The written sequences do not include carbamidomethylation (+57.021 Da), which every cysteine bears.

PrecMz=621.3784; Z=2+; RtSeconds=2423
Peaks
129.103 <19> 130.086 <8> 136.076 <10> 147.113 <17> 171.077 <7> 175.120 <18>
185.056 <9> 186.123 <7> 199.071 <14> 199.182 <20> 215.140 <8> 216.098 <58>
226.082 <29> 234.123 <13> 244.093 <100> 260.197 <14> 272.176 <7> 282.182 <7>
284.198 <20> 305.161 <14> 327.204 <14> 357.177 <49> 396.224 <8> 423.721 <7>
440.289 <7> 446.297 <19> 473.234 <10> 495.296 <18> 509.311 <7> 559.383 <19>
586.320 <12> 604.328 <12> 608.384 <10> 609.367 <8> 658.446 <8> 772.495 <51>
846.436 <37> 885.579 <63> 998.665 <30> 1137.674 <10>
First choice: NEIINVLSVIK
Confidence: 99%
Also possible: none in contention
Modifications: none | Calculated mass: 1240.7391 Da | Order not fixed by the main ion series: N1-E2, S8-V9
Fragment ions: y1-H2O = 129.103, y1-NH3 = 130.086, y1 = 147.113, a2 = 216.098, b2-H2O = 226.082, b2 = 244.093, y2 = 260.197, internal INV = 327.204, b3 = 357.177, internal IINV = 440.289, y4 = 446.297, y5 = 559.383, y6 = 658.446, y7 = 772.495, y8 = 885.579, y9 = 998.665

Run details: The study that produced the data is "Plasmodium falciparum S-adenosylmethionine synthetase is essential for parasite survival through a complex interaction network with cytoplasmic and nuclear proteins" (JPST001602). Recorded for this sample: organism: Plasmodium falciparum; strain: NF54; extract: streptavidin pull-down of biotinylated proteins; method: nanoLC-MS/MS Orbitrap Exploris 480 DDA positive mode. The sample was digested using trypsin. The peptide ions were fragmented by HCD.